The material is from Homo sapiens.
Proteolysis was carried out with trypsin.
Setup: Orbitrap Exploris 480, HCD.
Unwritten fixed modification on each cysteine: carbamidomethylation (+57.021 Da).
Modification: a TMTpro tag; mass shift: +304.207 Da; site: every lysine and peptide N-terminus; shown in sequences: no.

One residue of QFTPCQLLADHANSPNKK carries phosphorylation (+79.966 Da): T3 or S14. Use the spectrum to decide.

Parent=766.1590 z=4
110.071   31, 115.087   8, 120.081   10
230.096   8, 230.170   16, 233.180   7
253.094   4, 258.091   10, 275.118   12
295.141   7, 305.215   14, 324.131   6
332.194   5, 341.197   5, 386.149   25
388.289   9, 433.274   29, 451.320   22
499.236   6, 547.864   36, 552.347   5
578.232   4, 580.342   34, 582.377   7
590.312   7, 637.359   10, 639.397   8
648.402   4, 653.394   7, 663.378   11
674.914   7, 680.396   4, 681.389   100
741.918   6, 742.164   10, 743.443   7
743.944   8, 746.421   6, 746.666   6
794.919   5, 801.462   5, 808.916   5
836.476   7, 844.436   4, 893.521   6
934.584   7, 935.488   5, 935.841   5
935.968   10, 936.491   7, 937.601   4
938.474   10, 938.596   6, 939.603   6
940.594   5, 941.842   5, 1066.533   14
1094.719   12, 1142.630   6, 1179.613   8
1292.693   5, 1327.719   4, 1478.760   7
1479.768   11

S14 carries the modification: QFTPCQLLADHANS(ph)PNKK. Localization to S14 is in line with b3 at 681.389, b5 at 938.474 and b6 at 1066.533; localization to T3 is not.

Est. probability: 0.99
Assigned peaks: {"immonium H": 110.07, "immonium F": 120.08, "internal PC-28": 230.10, "internal DH": 253.09, "internal PC": 258.09, "tag ion": 305.22, "internal ADH": 324.13, "internal PCQ": 386.15, "b1": 433.27, "y1": 451.32, "internal PCQL": 499.24, "y4^2+": 547.86, "a2": 552.35, "b2": 580.34, "y5-98^2+": 582.38, "y6-98^2+": 639.40, "a3": 653.39, "b3-18": 663.38, "y7-98^2+": 674.91, "b3": 681.39, "y8-98^2+": 743.44, "y8-98^2+ isotope": 743.94, "y10-98^2+": 836.48, "b5": 938.47, "b6": 1066.53, "y4": 1094.72, "b7": 1179.61, "b8": 1292.69, "b10": 1478.76, "b10 isotope": 1479.77}